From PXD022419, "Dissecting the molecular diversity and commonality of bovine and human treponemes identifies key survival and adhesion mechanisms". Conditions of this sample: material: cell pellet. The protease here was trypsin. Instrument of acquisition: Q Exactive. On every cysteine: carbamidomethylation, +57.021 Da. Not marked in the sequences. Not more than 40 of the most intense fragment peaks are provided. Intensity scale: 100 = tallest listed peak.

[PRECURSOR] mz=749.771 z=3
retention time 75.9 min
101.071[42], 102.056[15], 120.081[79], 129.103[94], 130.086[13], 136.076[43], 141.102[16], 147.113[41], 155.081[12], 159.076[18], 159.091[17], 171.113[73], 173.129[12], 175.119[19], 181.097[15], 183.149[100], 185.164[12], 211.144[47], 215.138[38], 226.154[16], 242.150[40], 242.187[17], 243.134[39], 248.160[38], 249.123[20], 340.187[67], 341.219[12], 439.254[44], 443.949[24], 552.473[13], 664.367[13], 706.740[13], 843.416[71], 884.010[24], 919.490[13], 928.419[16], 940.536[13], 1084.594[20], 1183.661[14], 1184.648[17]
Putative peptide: LGTPLEVLQIVLKHEESITK
Confidence: 90%
Next best: none found
Calculated mass: 2246.2886 Da | Explained intensity: 44% | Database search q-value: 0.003 | Source protein: Ferritin (ftnA, A0A0B7GY71) | Observed mass: 2246.291 Da
Peaks accounted for:
147.113	y1
248.160	y2
843.416	y7
1084.594	y9
1183.661	y10
171.113	b2
129.103	y1-H2O
130.086	y1-NH3
340.187	int(PLE)
341.219	int(VLQ)
439.254	int(PLEV)
101.071	Imm-Q
102.056	Imm-E